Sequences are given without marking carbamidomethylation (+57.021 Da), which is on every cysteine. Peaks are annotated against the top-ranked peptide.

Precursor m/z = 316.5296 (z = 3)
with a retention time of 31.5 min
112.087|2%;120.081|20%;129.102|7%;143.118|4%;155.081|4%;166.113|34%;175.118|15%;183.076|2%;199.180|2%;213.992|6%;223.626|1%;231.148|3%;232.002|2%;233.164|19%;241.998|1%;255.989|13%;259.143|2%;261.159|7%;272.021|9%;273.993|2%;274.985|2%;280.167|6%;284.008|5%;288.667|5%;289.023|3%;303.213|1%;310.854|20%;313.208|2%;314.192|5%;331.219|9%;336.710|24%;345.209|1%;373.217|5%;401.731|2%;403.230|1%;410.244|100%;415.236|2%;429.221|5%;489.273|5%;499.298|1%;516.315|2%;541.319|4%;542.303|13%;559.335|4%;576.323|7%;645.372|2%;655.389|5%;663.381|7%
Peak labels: y1 +R (175.118) | y2 +R (331.219) | y2^2+ (166.113) | y3^2+ +D (223.626) | y4 +L (559.335) | y4^2+ (280.167) | y5^2+ +L (336.710) | y6^2+ +F (410.244) | y2-18 (313.208) | y2-17 (314.192) | y3-17 (429.221) | y4-18 (541.319) | y4-17 (542.303) | y5-17 (655.389) | y6-17^2+ (401.731) | b2-17 (259.143) | prec-17^3+ (310.854) | internal-FL-28 (233.164) | internal-FL (261.159) | internal-FLLD (489.273) | imm(R-17) (112.087) | imm(F) (120.081)
Assignment: KFLLDRR
Chance of being right: 0.99
Cleavages seen: 6 of 6
Protein match: Eukaryotic translation initiation factor 4E-binding protein 2 (EIF4EBP2, Q13542)
Precursor neutral mass: 946.567 Da

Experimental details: The sample analysed here came from Homo sapiens. Proteins were digested with trypsin. The spectra were recorded with HCD fragmentation.